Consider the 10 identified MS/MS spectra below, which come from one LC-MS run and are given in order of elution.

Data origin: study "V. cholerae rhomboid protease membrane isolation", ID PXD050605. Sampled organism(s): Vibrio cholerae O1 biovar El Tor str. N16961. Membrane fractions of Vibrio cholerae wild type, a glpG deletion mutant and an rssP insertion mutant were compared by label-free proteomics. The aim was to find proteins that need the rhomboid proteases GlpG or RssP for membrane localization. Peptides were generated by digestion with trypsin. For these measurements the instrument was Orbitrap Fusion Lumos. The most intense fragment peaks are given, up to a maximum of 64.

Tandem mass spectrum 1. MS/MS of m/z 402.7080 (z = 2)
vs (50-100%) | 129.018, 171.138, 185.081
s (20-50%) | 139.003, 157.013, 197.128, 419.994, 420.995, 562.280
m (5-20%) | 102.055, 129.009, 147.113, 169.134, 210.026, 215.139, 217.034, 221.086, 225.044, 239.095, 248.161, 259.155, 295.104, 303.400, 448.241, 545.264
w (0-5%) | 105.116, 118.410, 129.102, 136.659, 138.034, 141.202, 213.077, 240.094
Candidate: (+42.01)-SLNAETK, highly likely
Protein match: Small ribosomal subunit protein uS15 (rpsO, Q9KU77)
Peak identities: y(1) 147.113, y(2) 248.161, y(4) 448.241, y(5) 562.280, y(1)-18 129.102, y(5)-17 545.264, a(1) 102.055, a(2) 215.139

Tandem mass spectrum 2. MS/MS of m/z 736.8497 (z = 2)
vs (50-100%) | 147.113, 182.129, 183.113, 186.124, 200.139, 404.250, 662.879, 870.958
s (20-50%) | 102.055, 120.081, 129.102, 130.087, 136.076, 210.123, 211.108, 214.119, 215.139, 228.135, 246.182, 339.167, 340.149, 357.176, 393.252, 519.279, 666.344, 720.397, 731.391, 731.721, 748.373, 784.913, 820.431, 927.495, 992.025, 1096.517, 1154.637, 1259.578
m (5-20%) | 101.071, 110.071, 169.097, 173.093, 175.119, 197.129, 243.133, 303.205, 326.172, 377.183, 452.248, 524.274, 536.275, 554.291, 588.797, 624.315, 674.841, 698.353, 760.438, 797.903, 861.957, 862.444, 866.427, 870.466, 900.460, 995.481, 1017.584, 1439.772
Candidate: NVYTEEAFDTGVK, almost certain
Protein match: Tryptophanase (tnaA, Q9KN05)
Peak identities: y(1) 147.113, y(2) 246.182, y(3) 303.205, y(4) 404.250, y(5) 519.279, y(6) 666.344, y(8) 866.427, y(9) 995.481, y(10) 1096.517, y(11) 1259.578, b(2) 214.119, b(3) 377.183, y(1)-18 129.102, y(1)-17 130.087, a(2) 186.124, imm E 102.055, imm F 120.081, imm Y 136.076
Likely co-fragmented peptide: QVEITAENGLHTRPAAQFVK (3+), giving b(2) 228.135, b(3) 357.176, y(3) 393.252, y(7) 760.438, y(9) 1017.584, y(10) 1154.637

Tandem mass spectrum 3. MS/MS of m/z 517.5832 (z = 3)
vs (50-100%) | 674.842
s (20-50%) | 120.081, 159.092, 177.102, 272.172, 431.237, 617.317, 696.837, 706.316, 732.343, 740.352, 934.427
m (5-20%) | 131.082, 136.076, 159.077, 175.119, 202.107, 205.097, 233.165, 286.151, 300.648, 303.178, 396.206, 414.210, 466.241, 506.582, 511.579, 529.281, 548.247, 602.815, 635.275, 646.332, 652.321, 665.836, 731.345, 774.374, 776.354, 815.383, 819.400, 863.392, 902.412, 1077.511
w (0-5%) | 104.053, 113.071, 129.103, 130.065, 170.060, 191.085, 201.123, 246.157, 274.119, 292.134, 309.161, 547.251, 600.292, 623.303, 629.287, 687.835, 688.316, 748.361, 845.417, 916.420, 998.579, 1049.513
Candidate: ASFREDLDWQQR, almost certain
Protein match: Uncharacterized protein (VC_1492, Q9KRZ1)
Peak identities: y(1) 175.119, y(2) 303.178, y(3) 431.237, y(4) 617.317, y(4)^2+ 309.161, y(5) 732.343, y(9)^2+ 623.303, y(10)^2+ 696.837, y(11)^2+ 740.352, b(2) 159.077, b(6) 706.316, b(7) 819.400, b(8) 934.427, y(2)-17 286.151, y(3)-17 414.210, y(4)-17 600.292, y(4)-17^2+ 300.648, y(10)-18^2+ 687.835, y(11)-18^2+ 731.345, b(8)-18 916.420, a(2) 131.082, precursor-18^3+ 511.579, internal FRED 548.247, imm F 120.081, imm W 159.092

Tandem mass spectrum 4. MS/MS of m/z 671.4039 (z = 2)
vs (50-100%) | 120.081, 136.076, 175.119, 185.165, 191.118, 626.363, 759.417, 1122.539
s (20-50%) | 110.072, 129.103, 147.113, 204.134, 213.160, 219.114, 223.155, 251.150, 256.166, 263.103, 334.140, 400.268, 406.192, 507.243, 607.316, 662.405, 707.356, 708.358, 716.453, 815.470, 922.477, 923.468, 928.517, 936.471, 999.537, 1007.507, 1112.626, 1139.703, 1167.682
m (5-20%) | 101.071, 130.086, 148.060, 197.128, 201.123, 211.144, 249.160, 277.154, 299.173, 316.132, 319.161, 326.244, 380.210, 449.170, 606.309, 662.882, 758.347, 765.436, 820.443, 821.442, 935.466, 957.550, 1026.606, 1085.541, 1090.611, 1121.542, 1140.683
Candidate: LVLAYRPGSPLR, highly likely
Protein match: Transcriptional regulator, LysR family (VC_2636, Q9KNU4)
Peak identities: y(1) 175.119, y(6) 626.363, b(2) 213.160, b(3) 326.244, b(6) 716.453, b(9) 957.550, b(11) 1167.682, y(7)-17 765.436, y(9)-17 999.537, y(10)-17 1112.626, a(2) 185.165, a(11) 1139.703, precursor-18^2+ 662.405, imm Y 136.076

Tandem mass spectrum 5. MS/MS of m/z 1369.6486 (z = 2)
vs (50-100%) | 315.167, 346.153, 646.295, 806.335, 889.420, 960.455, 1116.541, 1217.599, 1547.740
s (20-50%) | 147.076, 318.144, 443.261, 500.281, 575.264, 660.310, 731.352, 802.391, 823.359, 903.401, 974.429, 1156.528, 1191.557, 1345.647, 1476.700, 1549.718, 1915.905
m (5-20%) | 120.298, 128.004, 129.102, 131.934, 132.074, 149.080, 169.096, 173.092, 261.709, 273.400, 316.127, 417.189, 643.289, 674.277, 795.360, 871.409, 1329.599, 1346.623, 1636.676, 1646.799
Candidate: YTAATSNNPATVAMQTGVAGTAC(+57.02)GKPAQ, almost certain
Protein match: MSHA pilin protein MshA (VC_0409, H9L4Q5)
Peak identities: y(1) 147.076, y(3) 315.167, y(4) 443.261, y(5) 500.281, y(6) 660.310, y(7) 731.352, y(9) 889.420, y(10) 960.455, y(12) 1116.541, y(13) 1217.599, y(14) 1345.647, y(15) 1476.700, y(16) 1547.740, y(17) 1646.799, y(20) 1915.905, b(8) 823.359, b(12) 1191.557, y(6)-17 643.289, y(9)-18 871.409, b(3)-18 318.144, b(8)-17 806.335, b(9)-17 903.401, b(10)-17 974.429, a(8) 795.360, internal PA 169.096, internal TA 173.092, internal SNN 316.127, internal C(+57.02)GK 346.153, internal AC(+57.02)GK 417.189

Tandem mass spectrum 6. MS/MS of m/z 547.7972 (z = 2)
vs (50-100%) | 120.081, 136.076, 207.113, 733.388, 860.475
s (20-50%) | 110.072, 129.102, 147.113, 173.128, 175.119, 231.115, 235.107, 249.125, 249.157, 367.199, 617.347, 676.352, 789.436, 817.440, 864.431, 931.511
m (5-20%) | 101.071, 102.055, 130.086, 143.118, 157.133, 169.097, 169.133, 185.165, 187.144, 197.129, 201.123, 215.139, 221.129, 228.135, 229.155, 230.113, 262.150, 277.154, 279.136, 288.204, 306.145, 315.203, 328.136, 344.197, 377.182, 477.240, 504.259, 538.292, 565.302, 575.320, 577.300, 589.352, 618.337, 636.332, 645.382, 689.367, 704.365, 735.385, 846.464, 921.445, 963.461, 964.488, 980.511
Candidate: FTIPAYSPAK, almost certain
Protein match: Glycosyl transferase (VC_0234, Q9KVB2)
Peak identities: y(1) 147.113, y(3) 315.203, y(5) 565.302, y(6) 636.332, y(7) 733.388, y(7)^2+ 367.199, y(8) 846.464, b(2) 249.125, y(1)-18 129.102, y(1)-17 130.086, y(2)-17 201.123, y(6)-18 618.337, b(2)-18 231.115, b(3)-18 344.197, a(2) 221.129, imm F 120.081, imm Y 136.076

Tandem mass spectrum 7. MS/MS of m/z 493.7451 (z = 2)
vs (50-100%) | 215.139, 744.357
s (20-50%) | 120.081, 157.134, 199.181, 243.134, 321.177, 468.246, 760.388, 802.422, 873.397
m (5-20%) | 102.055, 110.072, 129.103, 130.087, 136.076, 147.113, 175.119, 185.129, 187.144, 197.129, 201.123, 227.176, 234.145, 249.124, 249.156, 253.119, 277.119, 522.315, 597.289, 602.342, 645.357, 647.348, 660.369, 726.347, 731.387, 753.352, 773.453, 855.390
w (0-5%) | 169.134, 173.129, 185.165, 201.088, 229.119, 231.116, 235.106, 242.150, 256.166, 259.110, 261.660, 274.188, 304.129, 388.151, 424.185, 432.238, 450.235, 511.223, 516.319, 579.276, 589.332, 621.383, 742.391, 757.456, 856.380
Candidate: LEFEFSSK, almost certain
Protein match: Ribosome association toxin RatA (ratA, P0C6Q0)
Peak identities: y(1) 147.113, y(2) 234.145, y(3) 321.177, y(4) 468.246, y(5) 597.289, y(6) 744.357, y(7) 873.397, b(2) 243.134, b(6) 753.352, y(1)-18 129.103, y(1)-17 130.087, y(4)-18 450.235, y(5)-18 579.276, y(6)-18 726.347, y(7)-18 855.390, y(7)-17 856.380, a(2) 215.139, internal EF-28 249.124, internal EF-18 259.110, internal EF 277.119, internal FEF 424.185, internal FEFS 511.223, imm E 102.055, imm F 120.081

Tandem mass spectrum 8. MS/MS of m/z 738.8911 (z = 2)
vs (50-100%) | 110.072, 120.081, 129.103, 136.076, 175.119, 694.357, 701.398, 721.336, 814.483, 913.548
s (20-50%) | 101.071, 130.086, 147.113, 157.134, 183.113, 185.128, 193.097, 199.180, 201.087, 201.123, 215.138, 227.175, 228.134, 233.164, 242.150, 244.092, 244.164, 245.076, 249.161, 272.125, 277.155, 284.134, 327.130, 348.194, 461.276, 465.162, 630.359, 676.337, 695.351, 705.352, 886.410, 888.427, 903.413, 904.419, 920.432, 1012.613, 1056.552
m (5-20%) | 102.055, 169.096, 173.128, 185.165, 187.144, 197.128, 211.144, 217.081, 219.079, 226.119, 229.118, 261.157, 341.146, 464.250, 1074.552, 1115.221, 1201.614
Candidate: GYDEVVIATGVTPR, highly likely
Protein match: 2,4-dienoyl-CoA reductase (VC_1993, Q9KQK5)
Peak identities: y(1) 175.119, y(6) 630.359, y(7) 701.398, y(8) 814.483, y(9) 913.548, y(10) 1012.613, b(4) 465.162, a(2) 193.097, imm E 102.055, imm Y 136.076

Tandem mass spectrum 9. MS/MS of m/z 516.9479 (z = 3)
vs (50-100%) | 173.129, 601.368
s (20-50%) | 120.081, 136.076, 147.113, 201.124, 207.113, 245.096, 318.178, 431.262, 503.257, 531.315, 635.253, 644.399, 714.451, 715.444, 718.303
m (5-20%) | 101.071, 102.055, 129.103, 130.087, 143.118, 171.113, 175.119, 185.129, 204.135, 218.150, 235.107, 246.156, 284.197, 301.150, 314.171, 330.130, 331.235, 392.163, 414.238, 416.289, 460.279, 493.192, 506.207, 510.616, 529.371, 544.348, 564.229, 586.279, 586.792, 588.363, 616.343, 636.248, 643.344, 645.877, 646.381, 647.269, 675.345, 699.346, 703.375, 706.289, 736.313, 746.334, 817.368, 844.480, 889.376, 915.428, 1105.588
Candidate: AYEEAATVIGIINGK, almost certain
Protein match: 30S ribosomal protein S1 (VC_1915, Q9KQT3)
Peak identities: y(1) 147.113, y(2) 204.135, y(3) 318.178, y(4) 431.262, y(5) 544.348, y(6) 601.368, y(7) 714.451, b(2) 235.107, b(4) 493.192, b(5) 564.229, b(7) 736.313, y(1)-18 129.103, y(1)-17 130.087, y(3)-17 301.150, y(4)-17 414.238, b(7)-18 718.303, b(8)-18 817.368, a(2) 207.113, internal IGI 284.197, internal EEA 330.130, imm E 102.055, imm Y 136.076

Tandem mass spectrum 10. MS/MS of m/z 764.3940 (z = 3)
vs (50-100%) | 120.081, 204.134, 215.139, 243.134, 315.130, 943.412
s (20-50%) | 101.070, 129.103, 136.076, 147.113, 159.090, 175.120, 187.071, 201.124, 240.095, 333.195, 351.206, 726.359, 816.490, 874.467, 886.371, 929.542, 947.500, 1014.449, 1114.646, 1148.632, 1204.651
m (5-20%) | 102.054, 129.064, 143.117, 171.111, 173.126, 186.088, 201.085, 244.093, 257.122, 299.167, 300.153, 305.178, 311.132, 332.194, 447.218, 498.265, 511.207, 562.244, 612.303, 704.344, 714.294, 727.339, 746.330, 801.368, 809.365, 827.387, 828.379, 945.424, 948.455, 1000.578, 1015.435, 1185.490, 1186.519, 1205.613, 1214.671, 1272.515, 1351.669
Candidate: EQAEAGQLLFGTVDTWLVWK, highly likely
Protein match: Glycerol kinase (glpK, Q9KLJ9)
Peak identities: y(1) 147.113, y(2) 333.195, y(7) 947.500, y(10) 1204.651, b(7) 714.294, b(8) 827.387, y(1)-18 129.103, b(2)-18 240.095, b(3)-18 311.132, b(5)-18 511.207, b(8)-18 809.365, a(1) 102.054, imm Q 101.070, imm F 120.081, imm W 159.090
Likely co-fragmented peptide: LEIGEQM(+15.99)MASGNAGC(+57.02)NNFFGK (3+), giving y(2) 204.134, b(2) 243.134, y(3) 351.206, y(6) 726.359, y(8) 943.412, y(9) 1014.449